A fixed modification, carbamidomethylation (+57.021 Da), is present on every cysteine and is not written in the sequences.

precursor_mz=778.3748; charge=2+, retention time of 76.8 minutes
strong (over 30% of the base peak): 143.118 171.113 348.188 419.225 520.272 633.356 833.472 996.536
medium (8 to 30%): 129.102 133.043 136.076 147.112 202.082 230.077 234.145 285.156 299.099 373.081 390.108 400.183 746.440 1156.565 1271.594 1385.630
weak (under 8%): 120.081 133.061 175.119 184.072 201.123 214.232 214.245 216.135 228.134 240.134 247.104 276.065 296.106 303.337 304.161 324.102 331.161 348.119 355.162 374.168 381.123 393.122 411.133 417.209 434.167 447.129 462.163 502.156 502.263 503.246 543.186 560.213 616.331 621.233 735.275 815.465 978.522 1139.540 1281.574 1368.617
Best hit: GINDCYSLITANSK [high, 99%]
Formula: C65H106N18O24S
Theoretical neutral mass: 1554.7348 Da
Mass error: +0.2 ppm
Bond coverage: 12 of 13
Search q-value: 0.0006
Protein: Hemicentin-1 (HMCN1, A0A2B4SKM3)
Location: 28-41
Residues whose order the peaks leave open: G1-I2
Annotated peaks:
147.112,y1
234.145,y2
348.188,y3
419.225,y4
520.272,y5
633.356,y6
746.440,y7
833.472,y8
996.536,y9
1156.565,y10
1271.594,y11
1385.630,y12
171.113,b2
285.156,b3
400.183,b4
560.213,b5
129.102,y1-H2O
216.135,y2-H2O
331.161,y3-NH3
502.263,y5-H2O
503.246,y5-NH3
616.331,y6-NH3
815.465,y8-H2O
978.522,y9-H2O
1139.540,y10-NH3
1368.617,y12-NH3
543.186,b5-NH3
143.118,a2
184.072,NS-H2O internal
201.123,SL internal
202.082,NS internal
228.134,IN internal
230.077,ND internal
276.065,DC internal
296.106,CY-CO internal
324.102,CY internal
374.168,TANS internal
390.108,NDC internal
393.122,CYS-H2O internal
411.133,CYS internal
133.043,imm C(cam)
136.076,imm Y

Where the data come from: Digested with trypsin. Spectrometer: Q Exactive HF.